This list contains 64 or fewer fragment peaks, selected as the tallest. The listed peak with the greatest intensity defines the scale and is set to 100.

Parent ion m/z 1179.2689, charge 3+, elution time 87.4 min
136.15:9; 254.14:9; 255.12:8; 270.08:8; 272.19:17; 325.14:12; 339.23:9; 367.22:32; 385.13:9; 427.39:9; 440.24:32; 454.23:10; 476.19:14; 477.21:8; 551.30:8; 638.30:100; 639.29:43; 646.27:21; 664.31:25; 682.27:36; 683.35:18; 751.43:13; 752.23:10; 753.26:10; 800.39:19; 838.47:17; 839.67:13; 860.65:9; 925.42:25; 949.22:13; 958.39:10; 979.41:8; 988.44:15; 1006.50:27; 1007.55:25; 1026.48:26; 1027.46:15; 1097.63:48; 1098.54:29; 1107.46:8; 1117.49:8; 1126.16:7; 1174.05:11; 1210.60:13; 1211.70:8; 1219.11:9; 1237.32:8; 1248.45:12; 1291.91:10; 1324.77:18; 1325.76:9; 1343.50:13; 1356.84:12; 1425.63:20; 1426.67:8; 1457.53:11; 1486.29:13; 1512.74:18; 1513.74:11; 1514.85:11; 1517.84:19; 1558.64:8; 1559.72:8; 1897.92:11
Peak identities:
136.15: immonium Y
254.14: y2-H2O
272.19: y2
325.14: y3-H2O
367.22: b4-H2O
385.13: b4
440.24: y4
454.23: a5 or b9++
551.30: b6-H2O
638.30: y6
639.29: y6 isotope
664.31: b7-H2O
682.27: b7
683.35: b7 isotope
751.43: y7
838.47: y8
925.42: y9
949.22: y19++
988.44: b10-H2O
1006.50: b10
1026.48: y10
1027.46: y10 isotope
1097.63: y11
1098.54: y11 isotope
1174.05: y23++
1210.60: y12
1211.70: y12 isotope
1324.77: y13
1325.76: y13 isotope
1425.63: y14
1426.67: y14 isotope
1512.74: y15
1513.74: y15 isotope
Matches:
#1 EPSAPSIPQVPSYQSAPSSISTNIATSSIPTPAPR | secure
Formula: C154H247N41O54; Precursor error: +0.2 ppm; Explained intensity: 67%; Bond coverage: 17 of 34; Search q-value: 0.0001

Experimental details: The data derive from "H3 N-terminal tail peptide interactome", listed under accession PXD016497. In terms of species, the sample is from Xenopus laevis. Conditions of this sample: material: egg extract; extract: biotinylated H3.3 N-terminal tail peptide pull-down, streptavidin beads. Cleavage enzyme: trypsin. Note that the data were acquired on Orbitrap Fusion with HCD fragmentation. Fragment masses are of low resolution, good to about 0.5 m/z.